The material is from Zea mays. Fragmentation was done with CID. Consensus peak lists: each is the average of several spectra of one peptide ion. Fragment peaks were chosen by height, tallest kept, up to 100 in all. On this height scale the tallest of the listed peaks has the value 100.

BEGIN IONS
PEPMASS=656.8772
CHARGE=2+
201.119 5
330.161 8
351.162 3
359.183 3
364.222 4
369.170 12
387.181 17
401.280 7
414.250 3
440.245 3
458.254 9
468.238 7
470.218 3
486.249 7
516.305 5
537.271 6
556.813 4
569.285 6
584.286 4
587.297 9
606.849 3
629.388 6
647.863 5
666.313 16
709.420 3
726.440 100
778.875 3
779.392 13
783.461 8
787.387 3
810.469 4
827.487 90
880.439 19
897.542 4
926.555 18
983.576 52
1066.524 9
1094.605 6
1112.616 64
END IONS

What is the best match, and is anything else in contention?
1) TVEGVTPLDILR (prob. 99%)

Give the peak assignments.
401.280 = y3 +ILR; 516.305 = y4 +D; 629.388 = y5 +L; 726.440 = y6 +P; 827.487 = y7 +T; 414.250 = y7(2+); 926.555 = y8 +V; 983.576 = y9 +G; 1112.616 = y10 +E; 556.813 = y10(2+); 201.119 = b2 +TV; 330.161 = b3 +E; 387.181 = b4 +G; 486.249 = b5 +V; 587.297 = b6 +T; 709.420 = y6-NH3; 810.469 = y7-NH3; 1094.605 = y10-H2O; 369.170 = b4-H2O; 468.238 = b5-H2O; 569.285 = b6-H2O; 359.183 = a4; 458.254 = a5; 647.863 = precursor-H2O(2+)

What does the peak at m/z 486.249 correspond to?
You are looking at b5 at m/z 486.249, which corresponds to the first 5 residues (TVEGV), charge 1+.

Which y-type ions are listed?
y3, y4, y5, y6, y7, y8, y9 and y10.

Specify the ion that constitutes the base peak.
Ion: y6. m/z: 726.440. Corresponds to the last 6 residues (PLDILR), charge 1+.